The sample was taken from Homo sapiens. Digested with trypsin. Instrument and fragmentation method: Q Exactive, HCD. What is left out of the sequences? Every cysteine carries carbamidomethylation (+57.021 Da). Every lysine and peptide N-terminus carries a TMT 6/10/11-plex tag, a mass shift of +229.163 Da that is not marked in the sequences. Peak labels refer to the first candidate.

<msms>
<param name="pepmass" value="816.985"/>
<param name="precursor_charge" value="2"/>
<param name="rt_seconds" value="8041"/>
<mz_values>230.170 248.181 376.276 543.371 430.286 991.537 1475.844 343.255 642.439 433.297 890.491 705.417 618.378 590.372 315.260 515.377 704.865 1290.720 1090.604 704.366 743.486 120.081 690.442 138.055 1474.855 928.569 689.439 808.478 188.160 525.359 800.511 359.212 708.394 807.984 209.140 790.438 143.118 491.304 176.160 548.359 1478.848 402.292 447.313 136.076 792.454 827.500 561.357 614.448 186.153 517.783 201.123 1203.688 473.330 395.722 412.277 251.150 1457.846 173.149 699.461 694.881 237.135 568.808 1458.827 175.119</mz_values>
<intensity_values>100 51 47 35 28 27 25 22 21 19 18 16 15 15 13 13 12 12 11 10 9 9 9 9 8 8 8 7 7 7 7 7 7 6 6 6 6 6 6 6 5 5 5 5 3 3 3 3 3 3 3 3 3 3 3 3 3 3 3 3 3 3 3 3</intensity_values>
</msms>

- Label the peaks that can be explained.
  m/z 376.28: y1+
m/z 433.30: y2+
m/z 561.36: y3+
m/z 618.38: y4+
m/z 705.42: y5+
m/z 890.49: y7+
m/z 991.54: y8+
m/z 1090.60: y9+
m/z 1203.69: y10+
m/z 1290.72: y11+
m/z 343.26: b1+
m/z 430.29: b2+
m/z 543.37: b3+
m/z 642.44: b4+
m/z 743.49: b5+
m/z 800.51: b6+
m/z 928.57: b7+
m/z 412.28: b2-H2O+
m/z 525.36: b3-H2O+
m/z 315.26: a1+
m/z 402.29: a2+
m/z 515.38: a3+
m/z 614.45: a4+
m/z 807.98: precursor-H2O++
m/z 808.48: precursor-NH3++
m/z 201.12: internal SL
m/z 230.17: whole tag

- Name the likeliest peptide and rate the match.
  LSLVTGQSGQGK (99%)

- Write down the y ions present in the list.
  y1, y2, y3, y4, y5, y7, y8, y9, y10 and y11.